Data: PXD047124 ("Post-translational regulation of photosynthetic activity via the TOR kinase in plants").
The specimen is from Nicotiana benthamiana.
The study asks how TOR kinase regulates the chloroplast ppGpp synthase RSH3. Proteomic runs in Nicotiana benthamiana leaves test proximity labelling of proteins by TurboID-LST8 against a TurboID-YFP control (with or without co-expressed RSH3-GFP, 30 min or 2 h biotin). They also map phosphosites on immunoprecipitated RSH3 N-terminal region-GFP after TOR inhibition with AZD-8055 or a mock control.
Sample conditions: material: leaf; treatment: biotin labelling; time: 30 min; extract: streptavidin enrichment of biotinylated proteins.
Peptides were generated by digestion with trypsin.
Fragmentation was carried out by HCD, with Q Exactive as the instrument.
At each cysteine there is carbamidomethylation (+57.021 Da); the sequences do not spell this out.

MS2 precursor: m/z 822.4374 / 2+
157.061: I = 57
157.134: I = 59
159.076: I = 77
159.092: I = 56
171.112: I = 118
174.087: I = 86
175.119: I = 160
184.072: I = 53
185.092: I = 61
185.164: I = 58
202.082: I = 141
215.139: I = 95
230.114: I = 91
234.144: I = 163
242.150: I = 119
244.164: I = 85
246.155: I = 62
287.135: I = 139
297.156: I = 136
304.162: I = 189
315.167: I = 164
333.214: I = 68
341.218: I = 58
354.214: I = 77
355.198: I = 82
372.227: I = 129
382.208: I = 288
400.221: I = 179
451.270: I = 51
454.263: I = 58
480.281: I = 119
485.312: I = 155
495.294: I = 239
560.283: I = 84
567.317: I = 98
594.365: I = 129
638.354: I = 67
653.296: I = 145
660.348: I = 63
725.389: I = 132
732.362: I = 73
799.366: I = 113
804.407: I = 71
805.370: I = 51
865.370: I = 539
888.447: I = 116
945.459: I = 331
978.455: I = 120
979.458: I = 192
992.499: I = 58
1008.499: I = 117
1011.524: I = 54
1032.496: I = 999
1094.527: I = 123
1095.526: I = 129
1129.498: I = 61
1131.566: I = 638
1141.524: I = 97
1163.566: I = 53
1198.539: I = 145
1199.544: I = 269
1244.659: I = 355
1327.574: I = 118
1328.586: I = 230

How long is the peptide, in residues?
Residues: 17.

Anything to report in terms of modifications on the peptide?
Negative.

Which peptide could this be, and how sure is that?
LGTGALVSGYSASFVSK
Assignment confidence: 99%

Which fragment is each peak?
234.144  y2
333.214  y3
480.281  y4
567.317  y5
638.354  y6
725.389  y7
888.447  y8
945.459  y9
1032.496  y10
1131.566  y11
1244.659  y12
171.112  b2
400.221  b5
382.208  b5-H2O
495.294  b6-H2O
594.365  b7-H2O
244.164  a3
372.227  a5
159.076  int GT
230.114  int TGA
242.150  int GAL
287.135  int GTGA
341.218  int GALV
Likely also present: NSIEGYIPDSFDER (2+), giving y1 175.119, b2 202.082, y2 304.162, b3 315.167, y7 865.370, y8 978.455, y9 1141.524, y10 1198.539, y11 1327.574